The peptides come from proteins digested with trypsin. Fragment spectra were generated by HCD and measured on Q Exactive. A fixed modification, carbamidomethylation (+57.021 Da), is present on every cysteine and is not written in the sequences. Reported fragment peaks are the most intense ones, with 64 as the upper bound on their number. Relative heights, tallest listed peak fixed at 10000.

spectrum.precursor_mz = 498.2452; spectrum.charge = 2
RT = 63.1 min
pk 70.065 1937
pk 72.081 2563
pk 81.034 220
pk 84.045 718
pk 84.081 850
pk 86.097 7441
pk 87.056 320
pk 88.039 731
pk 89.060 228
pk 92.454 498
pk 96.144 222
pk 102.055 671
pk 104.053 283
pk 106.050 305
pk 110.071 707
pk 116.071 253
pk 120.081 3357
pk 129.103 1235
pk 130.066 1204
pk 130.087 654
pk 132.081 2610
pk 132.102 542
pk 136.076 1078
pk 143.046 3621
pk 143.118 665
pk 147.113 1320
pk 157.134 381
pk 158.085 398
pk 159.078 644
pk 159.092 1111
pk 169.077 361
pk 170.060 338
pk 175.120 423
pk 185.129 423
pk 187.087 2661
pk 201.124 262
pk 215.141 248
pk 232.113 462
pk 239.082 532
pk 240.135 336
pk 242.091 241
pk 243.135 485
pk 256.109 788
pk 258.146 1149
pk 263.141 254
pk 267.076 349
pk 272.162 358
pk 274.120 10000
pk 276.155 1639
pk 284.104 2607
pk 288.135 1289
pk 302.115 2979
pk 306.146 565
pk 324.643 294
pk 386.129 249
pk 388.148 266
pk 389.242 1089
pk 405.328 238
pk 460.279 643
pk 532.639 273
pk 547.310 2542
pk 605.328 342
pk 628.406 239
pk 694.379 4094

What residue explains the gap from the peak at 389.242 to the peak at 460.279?
Between the peaks lies a gap of 71.037, matching alanine (A), for which the residue mass is 71.037.

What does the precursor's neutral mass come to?
The calculation (m/z − 1.00728) × 2 returns 994.476 Da.

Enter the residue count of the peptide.
8 residues.

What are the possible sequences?
DWFSALEK
Estimated probability: 0.99

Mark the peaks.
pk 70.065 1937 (unknown)
pk 72.081 2563 (unknown)
pk 81.034 220 (unknown)
pk 84.045 718 (E-H2O immonium)
pk 84.081 850 (K-NH3 immonium)
pk 86.097 7441 (L/I immonium)
pk 87.056 320 (unknown)
pk 88.039 731 (a1)
pk 89.060 228 (unknown)
pk 92.454 498 (unknown)
pk 96.144 222 (unknown)
pk 102.055 671 (E immonium)
pk 104.053 283 (unknown)
pk 106.050 305 (unknown)
pk 110.071 707 (unknown)
pk 116.071 253 (unknown)
pk 120.081 3357 (F immonium)
pk 129.103 1235 (y1-H2O)
pk 130.066 1204 (unknown)
pk 130.087 654 (y1-NH3)
pk 132.081 2610 (unknown)
pk 132.102 542 (unknown)
pk 136.076 1078 (unknown)
pk 143.046 3621 (unknown)
pk 143.118 665 (unknown)
pk 147.113 1320 (y1)
pk 157.134 381 (int. AL-CO)
pk 158.085 398 (unknown)
pk 159.078 644 (int. SA)
pk 159.092 1111 (W immonium)
pk 169.077 361 (unknown)
pk 170.060 338 (unknown)
pk 175.120 423 (unknown)
pk 185.129 423 (int. AL)
pk 187.087 2661 (unknown)
pk 201.124 262 (unknown)
pk 215.141 248 (int. LE-CO)
pk 232.113 462 (unknown)
pk 239.082 532 (unknown)
pk 240.135 336 (unknown)
pk 242.091 241 (unknown)
pk 243.135 485 (int. LE)
pk 256.109 788 (unknown)
pk 258.146 1149 (y2-H2O)
pk 263.141 254 (unknown)
pk 267.076 349 (unknown)
pk 272.162 358 (int. SAL)
pk 274.120 10000 (a2)
pk 276.155 1639 (y2)
pk 284.104 2607 (b2-H2O)
pk 288.135 1289 (int. FSA-H2O)
pk 302.115 2979 (b2)
pk 306.146 565 (int. FSA)
pk 324.643 294 (unknown)
pk 386.129 249 (unknown)
pk 388.148 266 (unknown)
pk 389.242 1089 (y3)
pk 405.328 238 (unknown)
pk 460.279 643 (y4)
pk 532.639 273 (unknown)
pk 547.310 2542 (y5)
pk 605.328 342 (unknown)
pk 628.406 239 (unknown)
pk 694.379 4094 (y6)

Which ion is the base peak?
That's a2 at m/z 274.120, in other words the first 2 residues (DW), charge 1+, minus CO.

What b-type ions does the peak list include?
b2.